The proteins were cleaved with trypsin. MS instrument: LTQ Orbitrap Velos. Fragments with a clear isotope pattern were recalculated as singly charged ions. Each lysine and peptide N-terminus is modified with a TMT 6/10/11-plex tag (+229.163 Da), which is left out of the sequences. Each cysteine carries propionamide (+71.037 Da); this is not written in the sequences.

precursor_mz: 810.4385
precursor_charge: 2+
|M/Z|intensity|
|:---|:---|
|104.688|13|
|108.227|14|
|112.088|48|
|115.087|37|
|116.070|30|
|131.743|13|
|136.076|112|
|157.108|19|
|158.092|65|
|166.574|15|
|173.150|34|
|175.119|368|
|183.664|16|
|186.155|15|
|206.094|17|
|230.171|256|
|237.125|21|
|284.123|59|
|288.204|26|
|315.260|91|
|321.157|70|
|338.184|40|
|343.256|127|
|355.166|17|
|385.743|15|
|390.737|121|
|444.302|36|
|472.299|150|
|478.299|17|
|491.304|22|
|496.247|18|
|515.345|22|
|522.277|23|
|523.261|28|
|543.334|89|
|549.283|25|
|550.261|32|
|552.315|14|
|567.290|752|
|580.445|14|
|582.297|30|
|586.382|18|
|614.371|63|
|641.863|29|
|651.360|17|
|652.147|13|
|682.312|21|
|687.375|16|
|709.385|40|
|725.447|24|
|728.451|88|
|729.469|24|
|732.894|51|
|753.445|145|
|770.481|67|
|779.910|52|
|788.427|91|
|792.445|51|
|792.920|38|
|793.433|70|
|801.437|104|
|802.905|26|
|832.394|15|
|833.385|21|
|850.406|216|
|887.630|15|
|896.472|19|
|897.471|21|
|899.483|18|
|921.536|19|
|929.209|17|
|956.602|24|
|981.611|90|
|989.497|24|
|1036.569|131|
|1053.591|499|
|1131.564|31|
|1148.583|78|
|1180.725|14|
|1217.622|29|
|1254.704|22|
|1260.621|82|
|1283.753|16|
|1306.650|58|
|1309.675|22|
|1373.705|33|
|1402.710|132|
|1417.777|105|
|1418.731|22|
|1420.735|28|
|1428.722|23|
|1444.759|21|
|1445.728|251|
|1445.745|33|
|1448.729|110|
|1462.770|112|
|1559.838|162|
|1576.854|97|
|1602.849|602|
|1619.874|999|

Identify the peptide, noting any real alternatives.
LEAARPADAGTYR
Confidence in the match: 0.99
Other candidates: none in contention

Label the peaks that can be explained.
- 112.088: Imm-R-NH3
- 136.076: Imm-Y
- 157.108: y1-H2O
- 158.092: y1-NH3
- 175.119: y1
- 230.171: intact tag
- 284.123: internal-PAD
- 315.260: a1
- 321.157: y2-NH3
- 338.184: y2
- 343.256: b1
- 444.302: a2
- 472.299: b2
- 496.247: y4
- 515.345: a3
- 543.334: b3
- 549.283: y5-H2O
- 550.261: y5-NH3
- 567.290: y5
- 614.371: b4
- 641.863: b11^2
- 682.312: y6
- 753.445: b5-NH3
- 770.481: b5
- 801.437: precursor-H2O^2
- 832.394: y8-H2O
- 833.385: y8-NH3
- 850.406: y8
- 921.536: b7-NH3
- 989.497: y9-NH3
- 1036.569: b8-NH3
- 1053.591: b8
- 1131.564: y11-NH3
- 1148.583: y11
- 1428.722: b12-NH3
- 1445.745: b12
- 1619.874: precursor

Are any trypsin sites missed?
It has none.

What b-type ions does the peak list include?
b1, b2, b3, b4, b5, b8, b11 and b12.